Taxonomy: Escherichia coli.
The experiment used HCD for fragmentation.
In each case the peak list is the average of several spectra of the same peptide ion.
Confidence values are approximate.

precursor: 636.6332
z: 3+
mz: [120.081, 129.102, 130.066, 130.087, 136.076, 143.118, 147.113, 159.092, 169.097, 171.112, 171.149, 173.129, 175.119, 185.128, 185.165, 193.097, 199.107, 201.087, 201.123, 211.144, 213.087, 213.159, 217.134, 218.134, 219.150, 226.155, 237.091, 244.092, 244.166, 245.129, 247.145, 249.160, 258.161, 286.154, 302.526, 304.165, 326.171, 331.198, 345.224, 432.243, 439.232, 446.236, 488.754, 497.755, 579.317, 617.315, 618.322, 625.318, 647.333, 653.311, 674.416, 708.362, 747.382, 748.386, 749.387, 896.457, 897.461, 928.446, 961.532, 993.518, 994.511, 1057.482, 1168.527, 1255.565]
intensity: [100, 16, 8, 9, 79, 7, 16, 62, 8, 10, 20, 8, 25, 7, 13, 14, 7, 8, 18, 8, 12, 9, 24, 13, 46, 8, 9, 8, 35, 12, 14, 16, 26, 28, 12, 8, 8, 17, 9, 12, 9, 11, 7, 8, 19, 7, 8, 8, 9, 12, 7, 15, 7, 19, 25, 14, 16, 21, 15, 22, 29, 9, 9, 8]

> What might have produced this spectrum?
FVGYWPTEGYEFTSPK
Probability correct: 99%

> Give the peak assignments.
120.081: imm. F; 129.102: y1-H2O; 130.087: y1-NH3; 136.076: imm. Y; 147.113: y1; 159.092: imm. W; 171.112: internal PT-CO; 199.107: internal PT; 219.150: a2; 226.155: y2-H2O; 244.166: y2; 247.145: b2; 286.154: b3-H2O; 304.165: b3; 331.198: y3; 432.243: y4; 579.317: y5; 625.318: a5; 653.311: b5; 708.362: y6; 928.446: y8; 1057.482: y9; 1255.565: y11

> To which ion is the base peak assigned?
The peak at m/z 120.081 belongs to imm. F, i.e. the immonium ion of phenylalanine.

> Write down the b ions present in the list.
b2, b3 and b5.